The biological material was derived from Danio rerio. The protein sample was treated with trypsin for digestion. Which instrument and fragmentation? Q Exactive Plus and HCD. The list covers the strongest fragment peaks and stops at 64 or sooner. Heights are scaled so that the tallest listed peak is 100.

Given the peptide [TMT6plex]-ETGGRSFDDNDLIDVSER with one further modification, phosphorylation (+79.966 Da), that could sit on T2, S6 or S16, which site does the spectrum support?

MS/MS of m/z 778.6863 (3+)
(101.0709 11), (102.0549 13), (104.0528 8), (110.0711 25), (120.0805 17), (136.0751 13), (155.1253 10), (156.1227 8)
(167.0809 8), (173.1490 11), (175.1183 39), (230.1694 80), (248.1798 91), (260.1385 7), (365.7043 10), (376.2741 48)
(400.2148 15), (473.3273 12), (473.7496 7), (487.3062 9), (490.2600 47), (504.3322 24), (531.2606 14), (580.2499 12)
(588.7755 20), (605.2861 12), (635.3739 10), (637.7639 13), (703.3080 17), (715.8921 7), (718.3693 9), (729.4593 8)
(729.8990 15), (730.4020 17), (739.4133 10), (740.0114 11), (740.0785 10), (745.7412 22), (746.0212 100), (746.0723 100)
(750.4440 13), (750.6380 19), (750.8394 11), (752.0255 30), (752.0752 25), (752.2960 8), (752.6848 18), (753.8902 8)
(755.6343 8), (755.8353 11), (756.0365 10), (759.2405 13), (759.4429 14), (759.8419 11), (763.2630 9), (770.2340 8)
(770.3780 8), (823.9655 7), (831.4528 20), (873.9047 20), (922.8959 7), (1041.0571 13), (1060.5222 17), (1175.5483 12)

b5^2+ at 365.7043 and b5 at 730.4020 can be explained by S6 but not by T2. y4 at 490.2600, y7 at 831.4528 and y9 at 1060.5222 can be explained by S6 but not by S16. Modification site S6, peptide [TMT6plex]-ETGGRS[Phospho]FDDNDLIDVSER.

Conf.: 98%
Peak labels: imm. E (102.0549), imm. F (120.0805), y1 (175.1183), cleaved tag (230.1694), b5^2+ (365.7043), b6-H3PO4^2+ (400.2148), y4 (490.2600), b8-H3PO4^2+ (531.2606), b8^2+ (580.2499), b9-H3PO4^2+ (588.7755), y5 (605.2861), b9^2+ (637.7639), b11-H3PO4^2+ (703.3080), y6 (718.3693), b5 (730.4020), precursor-H3PO4^3+ (746.0212), b11^2+ (752.2960), y7 (831.4528), b14-H3PO4^2+ (873.9047), b14^2+ (922.8959), y9 (1060.5222), y10 (1175.5483)